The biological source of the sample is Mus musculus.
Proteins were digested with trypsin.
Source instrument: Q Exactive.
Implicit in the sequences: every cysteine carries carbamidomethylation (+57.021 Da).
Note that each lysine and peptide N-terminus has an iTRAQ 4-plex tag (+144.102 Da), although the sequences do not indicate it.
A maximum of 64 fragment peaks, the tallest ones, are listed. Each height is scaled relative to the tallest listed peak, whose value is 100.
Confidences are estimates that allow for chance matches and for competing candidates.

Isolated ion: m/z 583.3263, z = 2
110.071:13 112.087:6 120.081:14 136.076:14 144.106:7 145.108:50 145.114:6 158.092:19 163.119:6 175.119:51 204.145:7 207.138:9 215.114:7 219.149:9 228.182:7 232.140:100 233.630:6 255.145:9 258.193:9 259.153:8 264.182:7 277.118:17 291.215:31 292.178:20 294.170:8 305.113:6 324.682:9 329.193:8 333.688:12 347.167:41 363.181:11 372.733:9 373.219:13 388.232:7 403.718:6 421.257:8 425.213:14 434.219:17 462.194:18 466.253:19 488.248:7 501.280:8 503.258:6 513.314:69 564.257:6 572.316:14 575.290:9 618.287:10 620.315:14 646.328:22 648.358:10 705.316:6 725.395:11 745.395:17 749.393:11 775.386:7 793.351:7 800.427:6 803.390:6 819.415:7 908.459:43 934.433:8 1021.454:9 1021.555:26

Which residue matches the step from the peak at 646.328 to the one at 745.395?
Subtraction gives 99.067, which matches the residue mass of valine (V) (99.068).

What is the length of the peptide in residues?
10 residues long.

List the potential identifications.
IYVAANSGAR (prob. 0.99)

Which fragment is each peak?
175.119 y1; 145.108 tag ion; 908.459 y9; 646.328 y7; 158.092 y1-NH3; 745.395 y8; 136.076 Imm-Y; 258.193 b1; 575.290 y6; 421.257 b2; 112.087 Imm-R-NH3

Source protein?
Acetyl-CoA carboxylase 1 (Acaca, Q5SWU9), residues 1713 to 1722.